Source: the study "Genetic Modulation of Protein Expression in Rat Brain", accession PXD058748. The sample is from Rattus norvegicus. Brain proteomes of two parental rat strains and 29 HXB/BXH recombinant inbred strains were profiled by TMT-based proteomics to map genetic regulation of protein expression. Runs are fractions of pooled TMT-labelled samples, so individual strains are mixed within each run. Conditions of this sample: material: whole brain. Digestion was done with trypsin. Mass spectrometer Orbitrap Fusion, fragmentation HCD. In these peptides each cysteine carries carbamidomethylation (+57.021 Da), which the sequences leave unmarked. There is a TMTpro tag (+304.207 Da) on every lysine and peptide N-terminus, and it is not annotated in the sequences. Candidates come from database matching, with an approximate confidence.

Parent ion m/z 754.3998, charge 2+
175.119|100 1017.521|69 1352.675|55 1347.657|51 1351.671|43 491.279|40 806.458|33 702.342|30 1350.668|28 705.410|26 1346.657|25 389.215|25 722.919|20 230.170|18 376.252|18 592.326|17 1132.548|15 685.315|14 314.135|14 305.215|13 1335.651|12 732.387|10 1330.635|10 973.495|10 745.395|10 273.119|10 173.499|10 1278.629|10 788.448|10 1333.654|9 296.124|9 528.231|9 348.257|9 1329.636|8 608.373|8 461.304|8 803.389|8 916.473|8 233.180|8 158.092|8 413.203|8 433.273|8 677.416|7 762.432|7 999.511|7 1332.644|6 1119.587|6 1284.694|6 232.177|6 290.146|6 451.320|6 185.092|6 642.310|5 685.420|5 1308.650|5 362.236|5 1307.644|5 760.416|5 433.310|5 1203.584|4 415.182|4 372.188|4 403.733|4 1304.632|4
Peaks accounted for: [(158.092, "y1-NH3"), (175.119, "y1"), (185.092, "int. PS"), (273.119, "y2-NH3"), (290.146, "y2"), (296.124, "int. PSE-H2O"), (305.215, "tag ion"), (314.135, "int. PSE"), (348.257, "a1"), (372.188, "y3-NH3"), (376.252, "b1"), (389.215, "y3"), (413.203, "int. PSEV"), (415.182, "int. TPSE"), (491.279, "b2"), (528.231, "int. PSEVD"), (592.326, "b3"), (677.416, "a4"), (685.315, "y6-NH3"), (702.342, "y6"), (705.410, "b4"), (745.395, "precursor-H2O++"), (788.448, "b5-H2O"), (803.389, "y7"), (806.458, "b5"), (916.473, "y8"), (999.511, "y9-H2O"), (1017.521, "y9"), (1119.587, "b8"), (1132.548, "y10")]
ID: ADTLTPSEVDR 99%
Modified residues: only the fixed ones
Calculated monoisotopic mass: 1506.7850 Da
Mass error: +0.0 ppm
Bond coverage: 8 of 10